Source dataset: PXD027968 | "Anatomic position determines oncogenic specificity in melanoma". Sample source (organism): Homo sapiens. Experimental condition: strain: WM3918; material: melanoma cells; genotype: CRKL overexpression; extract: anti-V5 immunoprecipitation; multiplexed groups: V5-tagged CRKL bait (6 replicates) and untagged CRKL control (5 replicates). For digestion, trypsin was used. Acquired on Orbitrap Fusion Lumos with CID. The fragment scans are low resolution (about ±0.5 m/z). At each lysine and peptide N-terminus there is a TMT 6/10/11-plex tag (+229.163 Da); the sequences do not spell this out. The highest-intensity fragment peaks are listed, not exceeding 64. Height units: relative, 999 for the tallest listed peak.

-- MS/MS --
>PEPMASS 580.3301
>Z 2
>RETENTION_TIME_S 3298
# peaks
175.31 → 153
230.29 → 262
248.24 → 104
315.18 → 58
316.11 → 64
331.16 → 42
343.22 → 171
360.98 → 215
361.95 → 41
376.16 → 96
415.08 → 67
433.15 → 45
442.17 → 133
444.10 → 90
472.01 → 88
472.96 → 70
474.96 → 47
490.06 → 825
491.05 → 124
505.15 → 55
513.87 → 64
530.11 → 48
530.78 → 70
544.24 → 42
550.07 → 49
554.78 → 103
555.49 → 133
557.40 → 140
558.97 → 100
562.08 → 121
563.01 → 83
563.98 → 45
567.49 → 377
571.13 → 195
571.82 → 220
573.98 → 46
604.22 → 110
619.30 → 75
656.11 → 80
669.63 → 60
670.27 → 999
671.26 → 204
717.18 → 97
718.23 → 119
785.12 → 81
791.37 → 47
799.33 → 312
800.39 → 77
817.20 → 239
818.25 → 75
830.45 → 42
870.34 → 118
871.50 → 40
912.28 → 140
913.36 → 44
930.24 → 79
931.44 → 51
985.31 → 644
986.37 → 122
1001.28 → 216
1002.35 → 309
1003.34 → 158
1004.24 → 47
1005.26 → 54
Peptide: LVLDEADR
Estimated probability: 80%
Lower-ranked matches: LVIDEADR - 15%
Mass alone cannot separate the I and L versions.
Measured neutral mass: 1158.646 Da
Ions assigned (first sequence):
  670.27 b4
  490.06 y4
  985.31 b7
  799.33 b5
  817.20 y7
  360.98 y3
  671.26 b4 13C
  571.13 p-H2O²⁺
  343.22 b1
  442.17 b2
  555.49 b3
  491.05 y4 13C
  986.37 b7 13C
  718.23 y6
  870.34 b6
  472.01 y4-H2O
  800.39 b5 13C
  818.25 y7 13C
  315.18 a1
  361.95 y3 13C
  871.50 b6 13C